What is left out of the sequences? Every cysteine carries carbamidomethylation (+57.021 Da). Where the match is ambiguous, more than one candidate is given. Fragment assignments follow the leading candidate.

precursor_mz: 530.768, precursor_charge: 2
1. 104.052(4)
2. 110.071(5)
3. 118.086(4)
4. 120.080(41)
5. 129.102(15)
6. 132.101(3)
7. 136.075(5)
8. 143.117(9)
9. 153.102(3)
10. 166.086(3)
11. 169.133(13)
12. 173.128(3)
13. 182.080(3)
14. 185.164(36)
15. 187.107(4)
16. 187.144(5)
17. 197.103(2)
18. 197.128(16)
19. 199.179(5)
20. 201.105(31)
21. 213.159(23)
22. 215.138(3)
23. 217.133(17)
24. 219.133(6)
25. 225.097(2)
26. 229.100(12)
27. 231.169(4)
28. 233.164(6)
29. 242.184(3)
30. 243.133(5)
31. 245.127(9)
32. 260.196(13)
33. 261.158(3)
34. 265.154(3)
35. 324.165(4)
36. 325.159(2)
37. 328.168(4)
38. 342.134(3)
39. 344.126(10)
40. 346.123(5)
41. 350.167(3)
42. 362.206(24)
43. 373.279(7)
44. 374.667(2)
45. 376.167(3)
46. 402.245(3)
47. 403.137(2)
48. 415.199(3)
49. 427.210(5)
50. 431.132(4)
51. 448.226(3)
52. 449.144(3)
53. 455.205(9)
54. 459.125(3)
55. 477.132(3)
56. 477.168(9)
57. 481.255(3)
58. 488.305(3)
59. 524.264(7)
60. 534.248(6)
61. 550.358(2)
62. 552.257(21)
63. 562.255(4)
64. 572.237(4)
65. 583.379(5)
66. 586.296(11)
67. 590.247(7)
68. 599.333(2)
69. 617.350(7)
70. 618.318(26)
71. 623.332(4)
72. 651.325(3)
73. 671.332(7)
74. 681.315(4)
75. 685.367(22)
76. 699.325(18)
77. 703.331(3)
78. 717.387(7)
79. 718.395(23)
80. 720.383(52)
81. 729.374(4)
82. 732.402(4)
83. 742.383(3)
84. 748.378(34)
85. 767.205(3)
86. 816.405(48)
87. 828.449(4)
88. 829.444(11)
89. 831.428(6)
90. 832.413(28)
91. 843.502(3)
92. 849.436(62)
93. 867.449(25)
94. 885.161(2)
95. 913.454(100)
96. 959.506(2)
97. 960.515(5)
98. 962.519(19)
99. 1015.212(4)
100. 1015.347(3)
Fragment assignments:
* 166.086 = y1 +F
* 265.154 = y2 +V
* 362.206 = y3 +P
* 586.296 = y5 +SH
* 685.367 = y6 +V
* 816.405 = y7 +M
* 913.454 = y8 +P
* 245.127 = b2 +FP
* 376.167 = b3 +M
* 699.325 = b6 +VSH
* 350.167 = b6++
* 448.226 = b8++ +PV
* 481.255 = y4-H2O
* 681.315 = b6-H2O
* 217.133 = a2
* 671.332 = a6
* 324.165 = internal VSH
* 328.168 = internal PMV
* 415.199 = internal PMVS
* 455.205 = internal MVSH
* 552.257 = internal PMVSH
* 104.052 = imm(M)
* 110.071 = imm(H)
* 120.080 = imm(F)
Ranking:
1. FPMVSHPVF | 99%
Modifications: none
Calculated mass: 1059.5212 Da
Backbone bonds with an ion: 7 of 8
Protein: Bromodomain adjacent to zinc finger domain protein 2B (BAZ2B, Q9UIF8)
Residues: 69-77
Observed mass: 1059.521 Da
Residues whose order the peaks leave open: S5-H6
Probably mixed in: VLMTEDIKL, 2+, precursor 531.30. Ions: y1 132.101, b2 213.159, y2 260.196, y3 373.279, y4 488.305, y5 617.350, y6 718.395, y7 849.436, y8 962.519

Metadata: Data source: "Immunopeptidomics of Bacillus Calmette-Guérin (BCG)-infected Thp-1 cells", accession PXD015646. The study looks for mycobacterial peptides presented by HLA molecules on THP-1 macrophages infected with BCG, to find new tuberculosis vaccine antigens. HLA class I (W6/32) peptides were eluted from infected cells under several conditions (live or heat-killed BCG, with or without IFN-gamma plus anti-IL10, harvested at 1 or 7 days). Each sample was split into two HPLC fraction pools. Sample conditions: organism: Homo sapiens infected with Mycobacterium bovis BCG; strain: THP-1; material: macrophage-like cells (PMA-differentiated); treatment: infection with BCG-GFP; extract: HLA class I-bound peptides (W6/32 immunoprecipitation); fraction: pooled odd HPLC fractions. Peptides analyzed as is, no protease digest. MS used: Orbitrap Fusion Lumos.